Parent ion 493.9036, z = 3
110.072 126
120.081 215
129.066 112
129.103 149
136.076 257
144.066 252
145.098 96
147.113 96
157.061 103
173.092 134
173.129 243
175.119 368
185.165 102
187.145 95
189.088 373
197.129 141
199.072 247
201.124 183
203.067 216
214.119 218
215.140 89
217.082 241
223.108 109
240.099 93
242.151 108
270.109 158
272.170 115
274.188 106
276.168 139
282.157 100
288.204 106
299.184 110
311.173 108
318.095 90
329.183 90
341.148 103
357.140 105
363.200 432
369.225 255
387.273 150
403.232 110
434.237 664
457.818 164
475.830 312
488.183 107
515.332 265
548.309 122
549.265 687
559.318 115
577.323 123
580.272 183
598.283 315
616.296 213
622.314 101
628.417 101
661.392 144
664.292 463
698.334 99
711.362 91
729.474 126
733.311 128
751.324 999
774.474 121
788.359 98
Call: DTASLGAISDN[+0.9840]ASTR [99%]
Cleavages seen: 9 of 14
Protein match: E3 ubiquitin-protein ligase RNF19B (RNF19B, Q6ZMZ0)
Taxon: Homo sapiens
Fragment assignments: int. GA 129.066, int. TA-28 145.098, int. TA 173.092, int. SL-28 173.129, y(1) 175.119, a(2) 189.088, b(2)-18 199.072, int. SL 201.124, int. SD 203.067, b(2) 217.082, int. LGA 242.151, b(3)-18 270.109, y(2) 276.168, int. SDN[+0.9840] 318.095, int. ASLG 329.183, b(4)-18 357.140, y(3) 363.200, y(4) 434.237, y(5) 549.265, b(7)-18 598.283, b(7) 616.296, y(6) 664.292, y(7)-18 733.311, y(7) 751.324

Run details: The sample was prepared from Homo sapiens. Proteolysis was carried out with trypsin. Note that fragmentation was by HCD.